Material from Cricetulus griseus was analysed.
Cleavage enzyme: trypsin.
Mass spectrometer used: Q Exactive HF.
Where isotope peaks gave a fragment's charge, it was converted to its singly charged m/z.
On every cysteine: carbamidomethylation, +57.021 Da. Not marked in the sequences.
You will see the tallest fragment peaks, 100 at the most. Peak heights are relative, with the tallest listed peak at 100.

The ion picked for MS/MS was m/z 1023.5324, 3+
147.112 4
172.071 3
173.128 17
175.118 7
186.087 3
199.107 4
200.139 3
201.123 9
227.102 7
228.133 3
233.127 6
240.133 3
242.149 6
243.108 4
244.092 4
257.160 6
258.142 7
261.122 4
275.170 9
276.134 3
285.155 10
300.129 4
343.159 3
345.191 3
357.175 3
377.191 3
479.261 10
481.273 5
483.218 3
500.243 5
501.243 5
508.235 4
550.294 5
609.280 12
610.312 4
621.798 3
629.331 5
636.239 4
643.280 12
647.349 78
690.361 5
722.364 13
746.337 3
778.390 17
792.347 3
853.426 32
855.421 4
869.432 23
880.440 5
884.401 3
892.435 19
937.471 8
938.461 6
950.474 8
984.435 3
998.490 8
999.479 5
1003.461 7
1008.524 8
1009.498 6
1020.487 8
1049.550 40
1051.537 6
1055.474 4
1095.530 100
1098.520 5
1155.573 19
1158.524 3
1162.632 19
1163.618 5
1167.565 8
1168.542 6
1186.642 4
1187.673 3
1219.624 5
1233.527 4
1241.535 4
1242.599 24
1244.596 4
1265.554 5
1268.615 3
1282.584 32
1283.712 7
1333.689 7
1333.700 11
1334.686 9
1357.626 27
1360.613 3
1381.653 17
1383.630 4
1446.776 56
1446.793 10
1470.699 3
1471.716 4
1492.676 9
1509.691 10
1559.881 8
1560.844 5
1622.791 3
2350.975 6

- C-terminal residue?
  It is lysine (K).

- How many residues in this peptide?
  It has 28 residues.

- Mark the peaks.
  y_1 +K at 147.112; y_2 +Q at 275.170; y_4 +GF at 479.261; y_4^2+ at 240.133; y_5 +A at 550.294; y_6 +P at 647.349; y_7 +M at 778.390; y_8 +N at 892.435; y_9 +Q at 1020.487; y_10 +F at 1167.565; y_11 +D at 1282.584; y_12 +V at 1381.653; y_13 +Q at 1509.691; y_14 +L at 1622.791; b_2 +YP at 261.122; b_6 at 643.280; b_8 +PL at 853.426; b_9 +P at 950.474; b_10 +V at 1049.550; b_11 +L at 1162.632; b_13 +GN at 1333.700; b_14 +L at 1446.776; b_15 +L at 1559.881; y_2-H2O at 257.160; y_2-NH3 at 258.142; y_9-NH3 at 1003.461; y_11-NH3 at 1265.554; y_13-NH3 at 1492.676; y_19-NH3^2+ at 1051.537; b_2-H2O at 243.108; a_2 at 233.127; internal GN at 172.071; internal NL-CO at 200.139; internal NL at 228.133; internal LQ at 242.149; internal FQ at 276.134; internal LGN at 285.155; internal QVD at 343.159; internal PVLGN at 481.273; internal PAGFQ at 501.243

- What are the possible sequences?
  #1 YPPGPMPLPVLGNLLQVDFQNMPAGFQK, probability 0.99